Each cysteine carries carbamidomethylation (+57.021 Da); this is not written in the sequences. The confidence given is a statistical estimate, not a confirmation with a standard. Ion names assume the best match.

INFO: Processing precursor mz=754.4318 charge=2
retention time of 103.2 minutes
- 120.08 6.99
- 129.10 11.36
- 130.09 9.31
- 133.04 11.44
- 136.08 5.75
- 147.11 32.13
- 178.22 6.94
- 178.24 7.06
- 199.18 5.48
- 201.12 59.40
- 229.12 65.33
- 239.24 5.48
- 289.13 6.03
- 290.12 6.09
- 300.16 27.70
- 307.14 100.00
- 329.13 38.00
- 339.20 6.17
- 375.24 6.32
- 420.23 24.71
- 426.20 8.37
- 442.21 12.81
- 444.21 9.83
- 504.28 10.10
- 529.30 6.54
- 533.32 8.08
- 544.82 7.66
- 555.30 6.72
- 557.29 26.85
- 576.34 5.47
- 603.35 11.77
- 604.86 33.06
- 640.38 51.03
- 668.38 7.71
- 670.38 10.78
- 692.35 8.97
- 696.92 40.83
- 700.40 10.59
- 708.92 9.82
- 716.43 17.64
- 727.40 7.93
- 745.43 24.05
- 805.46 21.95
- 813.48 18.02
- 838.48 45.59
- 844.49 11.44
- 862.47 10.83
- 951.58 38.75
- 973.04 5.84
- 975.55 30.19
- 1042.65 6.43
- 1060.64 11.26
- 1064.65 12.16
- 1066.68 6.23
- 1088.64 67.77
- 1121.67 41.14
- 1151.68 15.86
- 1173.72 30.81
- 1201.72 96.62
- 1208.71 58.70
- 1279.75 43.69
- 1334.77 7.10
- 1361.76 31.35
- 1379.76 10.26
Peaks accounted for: none
Peptide: unidentified
Precursor neutral mass: 1506.849 Da

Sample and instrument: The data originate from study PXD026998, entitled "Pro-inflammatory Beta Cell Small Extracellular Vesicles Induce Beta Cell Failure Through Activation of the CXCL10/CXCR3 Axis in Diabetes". Species sampled: Mus musculus. Recorded for this sample: strain: MIN6; material: small extracellular vesicles from beta cells; treatment: pro-inflammatory cytokines. Proteolysis was carried out with trypsin. The spectra come from Orbitrap Fusion Lumos, and fragmentation was by HCD.